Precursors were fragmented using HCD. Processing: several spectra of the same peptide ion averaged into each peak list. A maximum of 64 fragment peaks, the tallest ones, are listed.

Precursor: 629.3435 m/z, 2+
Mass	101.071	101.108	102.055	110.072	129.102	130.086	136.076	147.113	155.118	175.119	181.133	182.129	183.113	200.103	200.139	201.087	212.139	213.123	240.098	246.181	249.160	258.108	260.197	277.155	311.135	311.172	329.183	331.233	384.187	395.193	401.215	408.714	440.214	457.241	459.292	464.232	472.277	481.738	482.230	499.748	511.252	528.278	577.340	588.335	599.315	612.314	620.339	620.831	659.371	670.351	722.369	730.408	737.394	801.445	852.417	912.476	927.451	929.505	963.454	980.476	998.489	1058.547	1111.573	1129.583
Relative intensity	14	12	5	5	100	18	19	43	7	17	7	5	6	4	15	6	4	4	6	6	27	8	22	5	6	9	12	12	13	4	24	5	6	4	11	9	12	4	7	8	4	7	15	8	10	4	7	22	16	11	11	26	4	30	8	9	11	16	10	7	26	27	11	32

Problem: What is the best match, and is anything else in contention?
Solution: KAEQAAAEQALK
Confidence: 99%

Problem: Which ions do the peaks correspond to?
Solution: 101.071: Q immonium, 101.108: a1, 102.055: E immonium, 129.102: y1-H2O, 130.086: y1-NH3, 147.113: y1, 182.129: b2-H2O, 183.113: b2-NH3, 200.103: internal-QA, 200.139: b2, 201.087: internal-AE, 240.098: internal-EQ-H2O, 258.108: internal-EQ, 260.197: y2, 311.172: b3-H2O, 329.183: b3, 331.233: y3, 440.214: b4-NH3, 457.241: b4, 459.292: y4, 464.232: b9 2+, 499.748: b10 2+, 511.252: b5-NH3, 528.278: b5, 588.335: y5, 599.315: b6, 620.339: precursor-H2O 2+, 620.831: precursor-NH3 2+, 659.371: y6, 670.351: b7, 730.408: y7, 801.445: y8, 912.476: y9-NH3, 927.451: b9, 929.505: y9, 980.476: b10-H2O, 998.489: b10, 1058.547: y10, 1111.573: b11, 1129.583: y11

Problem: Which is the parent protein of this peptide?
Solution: Ribonuclease 3 (rnc, P0A7Y0), residues 210 to 221.